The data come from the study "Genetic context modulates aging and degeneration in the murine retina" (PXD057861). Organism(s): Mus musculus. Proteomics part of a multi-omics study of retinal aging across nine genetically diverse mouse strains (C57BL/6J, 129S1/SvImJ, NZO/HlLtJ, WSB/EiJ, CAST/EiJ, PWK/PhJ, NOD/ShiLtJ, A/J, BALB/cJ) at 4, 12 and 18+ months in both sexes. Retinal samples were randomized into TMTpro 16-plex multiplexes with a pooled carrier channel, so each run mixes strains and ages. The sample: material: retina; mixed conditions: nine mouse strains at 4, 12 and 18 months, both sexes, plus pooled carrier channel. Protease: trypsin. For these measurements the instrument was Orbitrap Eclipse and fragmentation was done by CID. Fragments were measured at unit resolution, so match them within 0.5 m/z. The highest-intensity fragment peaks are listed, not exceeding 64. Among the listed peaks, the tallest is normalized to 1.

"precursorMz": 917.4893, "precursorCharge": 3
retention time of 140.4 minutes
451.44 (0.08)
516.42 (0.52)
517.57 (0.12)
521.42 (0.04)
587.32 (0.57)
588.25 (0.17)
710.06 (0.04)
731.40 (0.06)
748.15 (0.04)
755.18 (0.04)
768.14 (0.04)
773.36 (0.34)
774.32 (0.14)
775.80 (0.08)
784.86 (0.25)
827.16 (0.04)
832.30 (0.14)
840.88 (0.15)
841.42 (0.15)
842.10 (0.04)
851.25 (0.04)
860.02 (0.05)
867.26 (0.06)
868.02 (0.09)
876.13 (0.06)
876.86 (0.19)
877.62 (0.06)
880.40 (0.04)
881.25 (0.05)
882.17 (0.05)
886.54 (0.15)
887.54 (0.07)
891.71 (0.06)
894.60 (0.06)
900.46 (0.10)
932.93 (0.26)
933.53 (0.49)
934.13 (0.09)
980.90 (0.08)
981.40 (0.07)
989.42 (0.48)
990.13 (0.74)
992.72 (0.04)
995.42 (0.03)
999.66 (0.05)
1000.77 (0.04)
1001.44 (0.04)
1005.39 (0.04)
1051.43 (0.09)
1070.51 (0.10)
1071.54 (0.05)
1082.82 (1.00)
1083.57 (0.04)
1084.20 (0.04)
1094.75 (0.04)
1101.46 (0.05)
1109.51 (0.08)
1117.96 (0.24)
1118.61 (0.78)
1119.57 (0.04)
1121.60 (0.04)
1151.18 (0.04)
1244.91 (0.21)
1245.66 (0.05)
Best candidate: [TMTpro]-DTPLYTDNTANGIALLWAPRPF (99%)
Modified residues: a TMTpro tag on the N-terminus | Chemical formula: C121[13C]7H193N29[15N]2O36 | Mass error: +2.2 ppm | Share of listed intensity explained: 57% | Taxon: Mus musculus | Precursor neutral mass: 2749.446 Da | Peptide ends: one end was not made by the enzyme | Order not fixed by the main ion series: D1-T2, P3-L4, D7-G12, P19-R20, P21-F22
Fragment annotation: 516.42 -> y(4), 517.57 -> y(4) M+1, 521.42 -> b(2), 587.32 -> y(5), 588.25 -> y(5) M+1, 731.40 -> b(4), 773.36 -> y(6), 774.32 -> y(6) M+1, 784.86 -> b(12)^2+, 832.30 -> b(13)-H2O^2+ or b(13)-NH3^2+, 841.42 -> b(13)^2+, 876.86 -> b(14)^2+, 886.54 -> y(7), 887.54 -> y(7) M+1, 894.60 -> b(5), 932.93 -> b(15)^2+, 989.42 -> b(16)^2+, 995.42 -> b(6), 999.66 -> y(8), 1070.51 -> y(9), 1071.54 -> y(9) M+1, 1082.82 -> b(17)^2+, 1117.96 -> b(18)^2+, 1244.91 -> b(20)^2+